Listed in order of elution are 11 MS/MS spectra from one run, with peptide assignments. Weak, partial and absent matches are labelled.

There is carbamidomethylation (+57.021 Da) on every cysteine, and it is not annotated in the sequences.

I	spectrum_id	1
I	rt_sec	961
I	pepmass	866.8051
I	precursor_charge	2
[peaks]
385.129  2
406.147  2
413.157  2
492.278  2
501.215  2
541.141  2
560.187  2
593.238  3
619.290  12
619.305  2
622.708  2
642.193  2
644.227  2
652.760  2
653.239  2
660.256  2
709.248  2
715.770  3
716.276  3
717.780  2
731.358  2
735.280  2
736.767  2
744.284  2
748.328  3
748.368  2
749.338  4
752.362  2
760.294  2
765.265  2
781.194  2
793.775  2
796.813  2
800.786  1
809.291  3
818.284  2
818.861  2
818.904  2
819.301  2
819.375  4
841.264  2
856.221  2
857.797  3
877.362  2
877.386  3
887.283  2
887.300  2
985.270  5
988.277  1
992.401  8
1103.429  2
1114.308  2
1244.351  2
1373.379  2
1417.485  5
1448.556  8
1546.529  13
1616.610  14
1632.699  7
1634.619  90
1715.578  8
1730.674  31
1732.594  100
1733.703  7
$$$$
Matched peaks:
619.305 y5
1114.308 b9
800.786 y12-H2O++
857.797 precursor-H2O++
1732.594 precursor
Rank 1: GGT[Phospho]GNWMS[Phospho]YVNCAR, 0.40; GGTGNWMS[Phospho]Y[Phospho]VNCAR, 0.20
Observed mass: 1731.596 Da

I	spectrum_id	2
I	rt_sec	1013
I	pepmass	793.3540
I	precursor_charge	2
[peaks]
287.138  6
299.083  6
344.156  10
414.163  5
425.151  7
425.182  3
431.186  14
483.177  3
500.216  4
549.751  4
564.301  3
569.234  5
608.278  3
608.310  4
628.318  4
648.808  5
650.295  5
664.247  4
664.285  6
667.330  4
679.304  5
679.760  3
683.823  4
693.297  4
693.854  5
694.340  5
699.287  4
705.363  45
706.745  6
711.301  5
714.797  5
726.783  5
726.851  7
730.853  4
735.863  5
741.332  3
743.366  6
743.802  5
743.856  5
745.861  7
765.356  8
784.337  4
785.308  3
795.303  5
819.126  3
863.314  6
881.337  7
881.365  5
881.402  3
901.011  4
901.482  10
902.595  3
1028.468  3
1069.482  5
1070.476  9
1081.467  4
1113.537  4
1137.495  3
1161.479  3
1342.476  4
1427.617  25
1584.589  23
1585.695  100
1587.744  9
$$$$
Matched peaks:
608.310 y5
705.363 y6 +P
901.482 y8 +PV
650.295 y12++
1427.617 y13 +Q
287.138 b3 +SAQ
344.156 b4 +G
431.186 b5 +S
881.337 b9
1137.495 y10-H2O
741.332 y14-NH3++
414.163 b5-NH3
500.216 b6-H2O
863.314 b9-H2O
784.337 precursor-H2O++
1585.695 precursor
Rank 1: SAQGSSS[Phospho]PVPSM[Oxidation]VQK, 0.75; SAQGSS[Phospho]SPVPSM[Oxidation]VQK, 0.20
Observed mass: 1584.693 Da

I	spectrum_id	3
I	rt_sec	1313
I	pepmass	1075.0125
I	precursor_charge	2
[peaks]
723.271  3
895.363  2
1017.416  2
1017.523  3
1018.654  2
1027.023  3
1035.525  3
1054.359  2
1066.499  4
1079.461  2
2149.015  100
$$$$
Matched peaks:
723.271 b7
895.363 b9 +AT
1066.499 precursor-NH3++
2149.015 precursor
Rank 1: NSSS[Phospho]PVAATPASVNTTPDKPK, 0.35; NSS[Phospho]SPVAATPASVNTTPDKPK, 0.10; NS[Phospho]SSPVAATPASVNTTPDKPK, 0.10
Observed mass: 2148.010 Da

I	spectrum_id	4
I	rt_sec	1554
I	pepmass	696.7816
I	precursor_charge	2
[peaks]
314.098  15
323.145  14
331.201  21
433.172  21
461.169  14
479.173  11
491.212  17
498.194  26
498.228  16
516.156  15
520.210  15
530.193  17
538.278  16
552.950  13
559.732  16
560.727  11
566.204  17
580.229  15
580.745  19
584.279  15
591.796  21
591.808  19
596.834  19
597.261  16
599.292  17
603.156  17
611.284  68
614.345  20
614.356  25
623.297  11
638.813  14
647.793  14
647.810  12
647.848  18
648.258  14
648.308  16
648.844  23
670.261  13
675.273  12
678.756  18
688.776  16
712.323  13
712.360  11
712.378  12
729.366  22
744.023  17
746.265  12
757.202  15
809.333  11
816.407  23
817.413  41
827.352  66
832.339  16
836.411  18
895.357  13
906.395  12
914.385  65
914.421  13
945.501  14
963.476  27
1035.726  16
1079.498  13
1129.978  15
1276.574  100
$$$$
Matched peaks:
331.201 y3 +PSK
498.194 y4 +S[Phospho]
611.284 y5 +L
712.323 y6 +T
827.352 y7 +D
914.385 y8 +S
479.173 b4
566.204 b5 +S
895.357 b8 +DTL
614.356 y6-H3PO4
729.366 y7-H3PO4
809.333 y7-H2O
816.407 y8-H3PO4
963.476 y9-H3PO4
580.229 y10-NH3++
314.098 b3-H2O
461.169 b4-H2O
647.793 precursor-H3PO4++
Rank 1: ESDFSDTLS[Phospho]PSK, 0.85; ESDFSDTLSPS[Phospho]K, 0.10
Mass error: -0.5 ppm
Share of listed intensity explained: 36%
Bonds covered: 6 of 11
Observed mass: 1391.549 Da
Order taken from the database: E1-F4, P10-K12

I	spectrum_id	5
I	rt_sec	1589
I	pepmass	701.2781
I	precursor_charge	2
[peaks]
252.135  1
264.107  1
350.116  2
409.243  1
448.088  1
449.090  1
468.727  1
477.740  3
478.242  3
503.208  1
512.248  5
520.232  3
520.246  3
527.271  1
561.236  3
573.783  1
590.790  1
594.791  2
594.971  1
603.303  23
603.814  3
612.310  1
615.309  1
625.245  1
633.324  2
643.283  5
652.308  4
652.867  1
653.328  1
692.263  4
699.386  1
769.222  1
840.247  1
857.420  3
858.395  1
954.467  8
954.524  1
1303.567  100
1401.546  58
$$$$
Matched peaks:
520.232 y4
633.324 y5 +L
857.420 y7 +SH
954.467 y8 +P
477.740 y8++
561.236 y9++ +S[Phospho]
448.088 b3 +S[Phospho]LS[Phospho]
769.222 b6 +PSH
503.208 y4-NH3
615.309 y5-H2O
468.727 y8-H2O++
512.248 y9-H3PO4++
350.116 b3-H3PO4
692.263 precursor-H2O++
1401.546 precursor
478.242 y8++ isotope
Rank 1: S[Phospho]LS[Phospho]PSHLTEDR, 0.90
Mass error: +3.0 ppm
Share of listed intensity explained: 39%
Bonds covered: 5 of 10
Observed mass: 1400.542 Da
Order taken from the database: S1-L2, S5-H6, T8-R11

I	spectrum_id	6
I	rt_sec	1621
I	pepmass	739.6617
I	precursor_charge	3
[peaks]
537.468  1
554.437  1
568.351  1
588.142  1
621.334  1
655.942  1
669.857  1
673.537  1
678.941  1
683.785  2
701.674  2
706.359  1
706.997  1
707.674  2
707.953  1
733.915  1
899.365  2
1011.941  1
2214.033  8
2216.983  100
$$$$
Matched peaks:
683.785 y11++
1011.941 y17++
706.997 precursor-H3PO4+++
2216.983 precursor
Rank 1: GHLLLDSDERPS[Phospho]PEEEEGK, 0.55
Observed mass: 2215.963 Da

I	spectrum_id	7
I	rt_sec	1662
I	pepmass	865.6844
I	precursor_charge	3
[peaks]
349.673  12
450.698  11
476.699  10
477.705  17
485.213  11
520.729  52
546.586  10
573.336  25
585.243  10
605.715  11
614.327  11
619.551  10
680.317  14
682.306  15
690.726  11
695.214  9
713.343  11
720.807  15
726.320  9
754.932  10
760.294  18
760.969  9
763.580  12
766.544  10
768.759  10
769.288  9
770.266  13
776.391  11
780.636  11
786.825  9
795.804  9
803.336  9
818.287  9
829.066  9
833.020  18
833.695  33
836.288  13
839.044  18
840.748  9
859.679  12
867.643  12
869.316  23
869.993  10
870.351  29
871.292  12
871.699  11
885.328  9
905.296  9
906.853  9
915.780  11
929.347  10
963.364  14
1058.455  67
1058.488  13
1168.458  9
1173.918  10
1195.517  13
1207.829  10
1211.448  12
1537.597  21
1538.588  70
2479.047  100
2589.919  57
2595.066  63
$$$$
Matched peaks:
573.336 y5
605.715 y10++
1537.597 y13 +PET
769.288 y13++
585.243 b6
349.673 b7++ +I
450.698 b9++ +DS
1058.455 b11 +SA
760.294 y13-H2O++
795.804 y14-H2O++
680.317 b7-H2O
485.213 b10-H2O++
520.729 b11-H2O++
833.020 precursor-H3PO4+++
859.679 precursor-H2O+++
Rank 1: HTGMASIDSSAPETTS[Phospho]DSS[Phospho]PTLSR, 0.30; HTGMASIDSSAPETTSDS[Phospho]S[Phospho]PTLSR, 0.15; HTGMASIDSSAPETT[Phospho]SDSS[Phospho]PTLSR, 0.15; HTGMASIDSSAPET[Phospho]TSDSS[Phospho]PTLSR, 0.10
Observed mass: 2594.031 Da

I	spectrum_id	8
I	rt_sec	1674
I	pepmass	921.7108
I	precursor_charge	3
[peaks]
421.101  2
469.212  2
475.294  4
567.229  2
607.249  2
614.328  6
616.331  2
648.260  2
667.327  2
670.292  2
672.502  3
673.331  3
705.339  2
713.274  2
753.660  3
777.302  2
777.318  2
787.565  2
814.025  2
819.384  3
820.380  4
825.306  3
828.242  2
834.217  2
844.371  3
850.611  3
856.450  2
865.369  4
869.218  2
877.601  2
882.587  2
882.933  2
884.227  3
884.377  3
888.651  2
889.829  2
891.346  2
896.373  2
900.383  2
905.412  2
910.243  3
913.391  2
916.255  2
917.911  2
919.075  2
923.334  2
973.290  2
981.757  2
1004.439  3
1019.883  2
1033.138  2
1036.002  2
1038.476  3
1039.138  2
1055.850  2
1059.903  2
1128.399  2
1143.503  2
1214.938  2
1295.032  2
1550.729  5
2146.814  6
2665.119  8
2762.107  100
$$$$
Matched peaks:
475.294 y4
705.339 y6 +DD
819.384 y7 +N
670.292 y11++
648.260 b10++
777.302 b12++ +EE
469.212 b8-H3PO4++
Rank 1: RKLS[Phospho]SSS[Phospho]EPYEEDEFNDDQSIK, 0.15; RKLSS[Phospho]SS[Phospho]EPYEEDEFNDDQSIK, 0.15; RKLSSS[Phospho]S[Phospho]EPYEEDEFNDDQSIK, 0.15; RKLS[Phospho]SS[Phospho]SEPYEEDEFNDDQSIK, 0.10
Observed mass: 2762.111 Da

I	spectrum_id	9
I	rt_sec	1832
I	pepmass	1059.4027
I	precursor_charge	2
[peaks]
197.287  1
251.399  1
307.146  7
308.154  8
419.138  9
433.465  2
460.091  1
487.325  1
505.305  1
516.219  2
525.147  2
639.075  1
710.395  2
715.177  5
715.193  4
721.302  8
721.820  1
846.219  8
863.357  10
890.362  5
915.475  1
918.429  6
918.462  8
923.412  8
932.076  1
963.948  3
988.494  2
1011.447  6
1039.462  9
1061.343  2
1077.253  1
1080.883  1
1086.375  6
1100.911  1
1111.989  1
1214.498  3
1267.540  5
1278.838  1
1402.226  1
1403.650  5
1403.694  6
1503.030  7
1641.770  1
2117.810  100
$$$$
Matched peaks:
307.146 y2 +CK
1403.650 y12
419.138 b4
715.177 b6 +S[Phospho]E
2117.810 precursor
Rank 1: SDSES[Phospho]EEEDLPVGEEVCK, 0.50; S[Phospho]DSESEEEDLPVGEEVCK, 0.05
Observed mass: 2116.791 Da

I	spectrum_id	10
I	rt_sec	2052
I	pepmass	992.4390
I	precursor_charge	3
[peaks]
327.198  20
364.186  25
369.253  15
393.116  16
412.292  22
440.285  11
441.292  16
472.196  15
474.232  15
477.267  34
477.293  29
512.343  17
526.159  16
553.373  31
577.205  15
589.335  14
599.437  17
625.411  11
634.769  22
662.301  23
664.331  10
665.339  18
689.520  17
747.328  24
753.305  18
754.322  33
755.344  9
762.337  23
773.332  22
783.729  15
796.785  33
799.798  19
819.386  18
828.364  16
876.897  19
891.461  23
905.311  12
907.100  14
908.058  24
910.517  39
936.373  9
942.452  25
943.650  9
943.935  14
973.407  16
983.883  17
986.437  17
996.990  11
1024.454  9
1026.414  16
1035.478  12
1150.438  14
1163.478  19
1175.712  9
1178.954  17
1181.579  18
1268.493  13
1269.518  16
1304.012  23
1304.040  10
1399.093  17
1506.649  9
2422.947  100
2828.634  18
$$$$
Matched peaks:
2422.947 y21
1268.493 y22++ +L
1304.040 y23++ +A
369.253 b4
440.285 b5 +A
553.373 b6 +L
412.292 a5
986.437 precursor-H2O+++
Rank 1: LAALALASSENSSSTPEECEEMS[Phospho]EKPK, 0.40; LAALALASSENSSST[Phospho]PEECEEMSEKPK, 0.10
Observed mass: 2974.295 Da

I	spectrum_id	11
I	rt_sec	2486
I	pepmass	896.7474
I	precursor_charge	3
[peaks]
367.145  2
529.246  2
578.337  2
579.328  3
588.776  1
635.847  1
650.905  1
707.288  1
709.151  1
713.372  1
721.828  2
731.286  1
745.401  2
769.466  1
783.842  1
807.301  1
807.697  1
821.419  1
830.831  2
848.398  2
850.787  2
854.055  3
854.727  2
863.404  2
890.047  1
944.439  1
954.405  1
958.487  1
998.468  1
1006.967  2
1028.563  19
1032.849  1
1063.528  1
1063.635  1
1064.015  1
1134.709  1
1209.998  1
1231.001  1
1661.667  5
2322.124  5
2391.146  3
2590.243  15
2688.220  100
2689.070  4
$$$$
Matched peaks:
745.401 y6
1028.563 y9 +PSV
1006.967 y17++
1063.528 y18++ +L
2322.124 y20 +PV
854.055 y22+++ +AS[Phospho]
830.831 b15++
998.468 y17-NH3++
2391.146 y21-H3PO4
578.337 b7-H3PO4
2688.220 precursor
Rank 1: GAAS[Phospho]PVLQEDHCDSLPSVLQVEEK, 0.90
Mass error: +2.0 ppm
Share of listed intensity explained: 68%
Bonds covered: 6 of 23
Observed mass: 2687.220 Da
Order taken from the database: G1-A2, A3-S4, P5-V6, Q8-L15, P16-V18, L19-K24

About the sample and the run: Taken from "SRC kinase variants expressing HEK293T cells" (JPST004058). The sample was taken from Homo sapiens. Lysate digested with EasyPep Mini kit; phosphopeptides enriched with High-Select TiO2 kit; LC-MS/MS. For digestion, trypsin was used.